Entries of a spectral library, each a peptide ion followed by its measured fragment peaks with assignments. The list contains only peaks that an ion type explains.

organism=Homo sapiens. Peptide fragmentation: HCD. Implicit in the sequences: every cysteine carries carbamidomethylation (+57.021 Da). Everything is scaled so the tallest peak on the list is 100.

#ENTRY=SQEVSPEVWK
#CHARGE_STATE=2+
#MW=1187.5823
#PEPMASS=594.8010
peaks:
- 129.1026  10.3 "y1-H2O"
- 130.0868  4.6 "y1-NH3"
- 147.1132  12.5 "y1"
- 188.1039  4.6 "a2"
- 198.0889  3.8 "b2-H2O"
- 199.0718  13.6 "b2-NH3"
- 216.0989  91.4 "b2"
- 227.1035  10.1 "internal PE"
- 314.1352  8.4 "internal SPE"
- 326.1714  13.3 "internal PEV"
- 328.1162  14.0 "b3-NH3"
- 333.1938  36.1 "y2"
- 345.1410  44.4 "b3"
- 413.2043  10.0 "internal EVSP"
- 432.2621  9.9 "y3"
- 542.2802  3.9 "y9-H2O^2"
- 658.3596  43.0 "y5"
- 745.3908  65.4 "y6"
- 844.4597  56.8 "y7"
- 955.4937  18.1 "y8-H2O"
- 973.5041  100.0 "y8"
- 1084.5291  4.2 "y9-NH3"
Estimated confidence: 0.99

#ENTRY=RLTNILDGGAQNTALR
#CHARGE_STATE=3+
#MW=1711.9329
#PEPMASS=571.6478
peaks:
- 101.0718  17.8 "immonium Q"
- 112.0878  6.1 "immonium R-NH3"
- 129.0663  6.6 "internal GA"
- 158.0927  6.4 "y1-NH3"
- 175.1195  40.2 "y1"
- 186.0879  5.1 "internal GGA"
- 200.1040  6.2 "internal AQ"
- 201.1244  4.8 "internal LD-CO"
- 216.0988  6.3 "internal TN"
- 228.1349  4.8 "internal NI"
- 229.1178  9.4 "internal LD"
- 230.0783  11.1 "internal DGG"
- 243.1102  6.9 "internal QN"
- 271.1765  4.9 "y2-NH3"
- 288.2044  10.7 "y2"
- 342.6933  10.9 "y6-H2O^2"
- 359.2449  12.2 "y3"
- 460.2872  19.2 "y4"
- 485.2846  78.4 "b4"
- 557.3042  7.8 "y5-NH3"
- 574.3329  46.9 "y5"
- 598.3689  100.0 "b5"
- 683.4573  8.7 "a6"
- 702.3901  35.9 "y6"
- 711.4531  17.8 "b6"
- 773.4259  10.7 "y7"
- 826.4813  20.8 "b7"
- 830.4474  12.6 "y8"
- 870.4471  4.8 "y9-NH3"
- 883.4974  5.4 "b8"
- 887.4726  35.6 "y9"
- 922.5204  6.2 "b9-H2O"
- 940.5225  19.5 "b9"
- 983.5598  9.3 "a10"
- 985.4694  8.6 "y10-NH3"
- 1002.4973  54.2 "y10"
- 1011.5684  7.0 "b10"
- 1115.5834  4.8 "y11"
Estimated confidence: 0.90

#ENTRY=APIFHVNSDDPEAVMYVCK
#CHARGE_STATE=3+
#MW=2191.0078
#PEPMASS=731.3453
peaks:
- 102.0552  29.6 "immonium E"
- 110.0711  26.8 "immonium H"
- 120.0811  100.0 "immonium F"
- 129.1024  82.3 "y1-H2O"
- 130.0861  33.2 "y1-NH3"
- 136.0757  70.1 "immonium Y"
- 141.1022  13.5 "a2"
- 143.1177  14.1 "internal AV-CO"
- 147.1126  60.1 "y1"
- 169.0967  32.3 "b2"
- 171.1127  13.1 "internal AV"
- 183.1490  40.5 "internal PI-CO"
- 199.1072  26.0 "internal PE-CO"
- 211.1442  14.0 "internal PI"
- 227.1031  58.0 "internal PE"
- 298.1390  51.3 "internal PEA"
- 307.1430  59.8 "y2"
- 406.2110  42.7 "y3"
- 539.7526  12.9 "b10-H2O^2"
- 548.7614  69.2 "b10^2"
- 569.2753  45.5 "y4"
- 597.2853  12.8 "b11^2"
- 661.8011  14.9 "b12^2"
- 665.3705  14.1 "b6"
- 700.3172  71.4 "y5"
- 799.3842  52.5 "y6"
- 870.4196  62.4 "y7"
- 999.4692  23.7 "y8"
- 1096.5052  82.8 "b10"
Estimated confidence: 0.99

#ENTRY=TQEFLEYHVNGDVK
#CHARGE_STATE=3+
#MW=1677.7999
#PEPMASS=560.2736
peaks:
- 110.0712  40.1 "immonium H"
- 120.0805  47.3 "immonium F"
- 129.1020  81.4 "y1-H2O"
- 130.0860  30.7 "y1-NH3"
- 136.0753  98.2 "immonium Y"
- 147.1124  61.1 "y1"
- 212.1020  14.1 "b2-H2O"
- 213.0870  12.1 "b2-NH3"
- 215.1387  8.5 "internal LE-CO"
- 228.1695  12.0 "y2-H2O"
- 230.1127  64.7 "b2"
- 233.1640  15.8 "internal FL-CO"
- 243.1329  13.0 "internal LE"
- 246.1805  100.0 "y2"
- 249.1223  23.9 "internal EF-CO"
- 259.1076  7.8 "internal EF-H2O"
- 261.1596  9.8 "internal FL"
- 277.1175  18.3 "internal EF"
- 301.1298  7.9 "internal YH"
- 359.1557  9.9 "b3"
- 372.1907  7.5 "internal EFL-H2O"
- 390.2021  7.8 "internal EFL"
- 466.2334  11.0 "y8^2"
- 521.7515  10.4 "y9-H2O^2"
- 530.7571  7.8 "y9^2"
- 532.2720  20.3 "y5"
- 587.2957  16.1 "y10^2"
- 631.3391  20.6 "y6"
- 660.8367  7.1 "y11^2"
- 725.3565  7.0 "y12^2"
- 768.3974  22.7 "y7"
- 931.4608  17.4 "y8"
- 1060.4976  10.9 "y9"
Estimated confidence: 0.99